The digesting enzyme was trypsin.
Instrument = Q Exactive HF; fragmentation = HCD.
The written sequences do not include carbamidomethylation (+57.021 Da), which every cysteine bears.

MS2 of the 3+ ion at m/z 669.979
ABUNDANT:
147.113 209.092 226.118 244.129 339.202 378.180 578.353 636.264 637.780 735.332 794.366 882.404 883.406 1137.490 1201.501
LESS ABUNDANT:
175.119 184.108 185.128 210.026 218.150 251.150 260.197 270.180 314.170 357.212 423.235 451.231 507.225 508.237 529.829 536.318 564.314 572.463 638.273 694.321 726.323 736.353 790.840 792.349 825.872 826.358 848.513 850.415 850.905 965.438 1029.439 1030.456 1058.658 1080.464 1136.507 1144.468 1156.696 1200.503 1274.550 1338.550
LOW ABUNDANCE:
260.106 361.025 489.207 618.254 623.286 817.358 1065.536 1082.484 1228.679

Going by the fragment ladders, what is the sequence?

The neutral mass is 2006.915 Da for the 3+ precursor at m/z 669.979.

Starting from water plus a proton (19.018), the y series reads from the C-terminus:
y1 147.113: +128.095 = K
y2 218.150: +71.037 = A
y3 378.180: +160.030 = C(+57.02)
y4 507.225: +129.045 = E
y5 636.264: +129.039 = E
y6 735.332: +99.068 = V
y7 882.404: +147.072 = F
y8 1029.439: +147.035 = M(+15.99)
y9 1144.468: +115.029 = perhaps D
y10 1201.501: +57.033 = G
y11 1338.550: +137.049 = H
From the final y ion to the whole peptide (MH+): 669.37 = an unread stretch

The b ions, taken from the N-terminus, build up from a proton (1.007):
b2 244.129: +243.122 = a gap that fits D + K, or R + S (order open)
b3 357.212: +113.083 = L/I

Across the two ladders, b 357.212 to the complement of y 1338.550: 313.17 = an unread stretch

Putting the steps together: [243.122]L[313.17]HG[115.029]M[Oxidation]FVEECAK. This is not a full sequence. I and L are not distinguished.

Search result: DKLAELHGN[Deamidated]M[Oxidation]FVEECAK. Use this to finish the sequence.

The gap of 243.122 is DK, calculated 243.122.
The gap of 313.17 is AEL, calculated 313.164.
The gap of 115.029 is N[Deamidated], calculated 115.027.
The peptide's calculated mass is 2006.908 Da.

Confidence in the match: strong
Fragment annotation: {"y1": 147.113, "y2": 218.150, "y3": 378.180, "y4": 507.225, "y5": 636.264, "y6": 735.332, "y7": 882.404, "y8": 1029.439, "y9": 1144.468, "y10": 1201.501, "y11": 1338.550, "y12²⁺": 726.323, "y13²⁺": 790.840, "y14²⁺": 826.358, "b2": 244.129, "b3": 357.212, "y4-H2O": 489.207, "y5-H2O": 618.254, "y8-CH4SO": 965.438, "y9-CH4SO": 1080.464, "y10-CH4SO": 1137.490, "y11-CH4SO": 1274.550, "y12-CH4SO²⁺": 694.321, "y14-H2O²⁺": 817.358, "b2-H2O": 226.118, "b3-H2O": 339.202, "internal LA": 185.128, "internal LH": 251.150, "internal LAE": 314.170, "internal AELH": 451.231, "y7 13C": 883.406}